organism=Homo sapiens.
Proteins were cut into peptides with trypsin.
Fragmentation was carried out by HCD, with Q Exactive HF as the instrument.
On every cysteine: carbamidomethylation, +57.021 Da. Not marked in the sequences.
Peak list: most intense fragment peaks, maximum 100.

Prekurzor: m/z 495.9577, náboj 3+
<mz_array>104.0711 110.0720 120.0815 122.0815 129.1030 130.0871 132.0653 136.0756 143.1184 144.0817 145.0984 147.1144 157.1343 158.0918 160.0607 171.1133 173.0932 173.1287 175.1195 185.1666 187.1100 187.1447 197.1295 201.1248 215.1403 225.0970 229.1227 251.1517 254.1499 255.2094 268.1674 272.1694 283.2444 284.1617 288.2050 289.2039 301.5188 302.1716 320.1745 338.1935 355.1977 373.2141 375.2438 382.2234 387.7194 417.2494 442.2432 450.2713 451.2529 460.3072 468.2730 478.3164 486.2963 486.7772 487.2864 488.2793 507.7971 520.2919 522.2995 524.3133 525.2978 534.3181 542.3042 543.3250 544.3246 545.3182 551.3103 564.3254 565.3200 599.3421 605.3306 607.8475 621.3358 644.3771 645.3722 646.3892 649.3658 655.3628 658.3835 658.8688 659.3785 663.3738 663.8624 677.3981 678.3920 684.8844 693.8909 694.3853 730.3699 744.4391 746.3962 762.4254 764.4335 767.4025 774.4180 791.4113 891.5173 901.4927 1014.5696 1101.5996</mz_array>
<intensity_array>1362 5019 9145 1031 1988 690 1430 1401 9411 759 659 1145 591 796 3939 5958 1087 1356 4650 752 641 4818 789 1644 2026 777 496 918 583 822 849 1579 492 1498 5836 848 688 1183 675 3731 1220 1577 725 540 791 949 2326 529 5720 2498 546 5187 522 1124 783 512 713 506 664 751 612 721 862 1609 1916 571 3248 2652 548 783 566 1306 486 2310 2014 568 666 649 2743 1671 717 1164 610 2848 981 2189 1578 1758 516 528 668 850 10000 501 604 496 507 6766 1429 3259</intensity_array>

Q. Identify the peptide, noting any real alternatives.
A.
* VATLSLHSLFELR: 0.99

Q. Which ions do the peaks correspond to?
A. 764.43 (y6); 143.12 (a2); 120.08 (imm. F); 901.49 (y7); 171.11 (b2); 288.21 (y2); 451.25 (y7^2+); 110.07 (imm. H); 187.14 (internal TL-CO); 175.12 (y1); 1101.60 (y9); 551.31 (y9^2+); 677.40 (y5); 658.38 (y11^2+); 442.24 (y7-H2O^2+); 684.88 (y12-H2O^2+); 215.14 (internal TL); 201.12 (internal LS); 693.89 (y12^2+); 284.16 (internal TLS-H2O); 1014.57 (y8); 173.13 (internal LS-CO); 607.85 (y10^2+); 302.17 (internal TLS); 173.09 (internal AT); 417.25 (y3); 251.15 (internal LH); 542.30 (y9-H2O^2+); 158.09 (y1-NH3); 197.13 (internal TL-H2O); 599.34 (y10-NH3^2+); 225.10 (internal HS); 659.38 (y5-H2O); 507.80 (y8^2+); 649.37 (y11-H2O^2+); 145.10 (internal AT-CO); 254.15 (b3-H2O)